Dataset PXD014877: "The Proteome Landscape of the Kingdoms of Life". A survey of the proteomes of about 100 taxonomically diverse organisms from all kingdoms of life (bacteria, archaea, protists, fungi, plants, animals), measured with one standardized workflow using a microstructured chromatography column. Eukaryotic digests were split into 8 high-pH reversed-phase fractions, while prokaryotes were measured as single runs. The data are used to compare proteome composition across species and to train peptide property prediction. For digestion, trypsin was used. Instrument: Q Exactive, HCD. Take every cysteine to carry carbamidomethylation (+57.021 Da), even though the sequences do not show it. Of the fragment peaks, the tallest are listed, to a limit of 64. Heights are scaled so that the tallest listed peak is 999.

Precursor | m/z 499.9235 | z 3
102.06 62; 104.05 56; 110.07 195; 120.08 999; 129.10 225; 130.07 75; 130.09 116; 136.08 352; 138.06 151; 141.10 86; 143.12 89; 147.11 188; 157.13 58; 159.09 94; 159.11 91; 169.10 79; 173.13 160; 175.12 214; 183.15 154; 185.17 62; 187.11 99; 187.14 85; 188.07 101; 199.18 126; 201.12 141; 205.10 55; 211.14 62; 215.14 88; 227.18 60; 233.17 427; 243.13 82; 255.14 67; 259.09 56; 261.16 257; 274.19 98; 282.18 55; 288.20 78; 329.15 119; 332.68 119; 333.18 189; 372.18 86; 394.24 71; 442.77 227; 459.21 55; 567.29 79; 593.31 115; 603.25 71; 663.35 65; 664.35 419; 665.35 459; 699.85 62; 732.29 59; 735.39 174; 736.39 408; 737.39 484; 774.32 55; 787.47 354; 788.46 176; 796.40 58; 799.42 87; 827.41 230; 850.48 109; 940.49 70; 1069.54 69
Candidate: VSLEEIYAGCTKK
Certainty: 99%
Modified residues: only the fixed ones; Formula: C65H108N16O22S; Monoisotopic mass: 1496.7545 Da; Backbone bonds with an ion: 8 of 12; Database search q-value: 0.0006; From protein: DnaJ heat shock protein family (Hsp40) member B1 (DNAJB1, A0A3Q2UAA1); Location: 168-180; Species: Gallus gallus; Neutral mass: 1496.749 Da; Stretches of unproven order: L3-E4, G9-K12
Ions assigned:
102.06 62 (imm(E)); 104.05 56 (unknown); 110.07 195 (unknown); 120.08 999 (unknown); 129.10 225 (y1-H2O); 130.07 75 (unknown); 130.09 116 (y1-NH3); 136.08 352 (imm(Y)); 138.06 151 (unknown); 141.10 86 (unknown); 143.12 89 (unknown); 147.11 188 (y1); 157.13 58 (unknown); 159.09 94 (unknown); 159.11 91 (a2); 169.10 79 (b2-H2O); 173.13 160 (unknown); 175.12 214 (unknown); 183.15 154 (unknown); 185.17 62 (unknown); 187.11 99 (b2); 187.14 85 (unknown); 188.07 101 (unknown); 199.18 126 (unknown); 201.12 141 (unknown); 205.10 55 (unknown); 211.14 62 (unknown); 215.14 88 (unknown); 227.18 60 (unknown); 233.17 427 (unknown); 243.13 82 (unknown); 255.14 67 (unknown); 259.09 56 (unknown); 261.16 257 (unknown); 274.19 98 (unknown); 282.18 55 (b3-H2O); 288.20 78 (unknown); 329.15 119 (unknown); 332.68 119 (y6²⁺); 333.18 189 (unknown); 372.18 86 (internal LEE); 394.24 71 (unknown); 442.77 227 (unknown); 459.21 55 (internal SLEE); 567.29 79 (unknown); 593.31 115 (y5); 603.25 71 (unknown); 663.35 65 (unknown); 664.35 419 (y6); 665.35 459 (unknown); 699.85 62 (y12²⁺); 732.29 59 (unknown); 735.39 174 (unknown); 736.39 408 (unknown); 737.39 484 (unknown); 774.32 55 (unknown); 787.47 354 (unknown); 788.46 176 (unknown); 796.40 58 (unknown); 799.42 87 (unknown); 827.41 230 (y7); 850.48 109 (unknown); 940.49 70 (y8); 1069.54 69 (y9)